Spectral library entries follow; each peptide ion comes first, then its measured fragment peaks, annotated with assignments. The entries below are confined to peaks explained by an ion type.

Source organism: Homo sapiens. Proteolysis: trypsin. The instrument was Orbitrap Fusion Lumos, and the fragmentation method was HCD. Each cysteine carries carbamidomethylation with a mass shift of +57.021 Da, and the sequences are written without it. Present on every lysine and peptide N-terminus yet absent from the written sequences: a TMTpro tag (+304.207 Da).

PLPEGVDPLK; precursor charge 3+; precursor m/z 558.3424
<peaks>
183.149: 159 internal LP-CO
185.092: 86 internal DP-CO
199.107: 78 internal PE-CO
211.144: 31 internal LP
213.086: 30 internal DP
227.102: 130 internal PE
272.124: 35 internal GVD
284.124: 181 internal PEG
305.214: 132 intact tag
331.232: 232 y3(2+)
374.272: 17 a1
383.192: 24 internal PEGV
451.319: 726 y1
487.356: 220 a2
498.219: 136 internal PEGVD
515.351: 1000 b2
564.404: 351 y2
661.456: 495 y3
713.450: 35 a4
741.446: 132 b4
776.483: 86 y4
798.467: 300 b5
869.539: 33 a6
897.536: 58 b6
1012.562: 116 b7
</peaks>
Posterior probability: 99%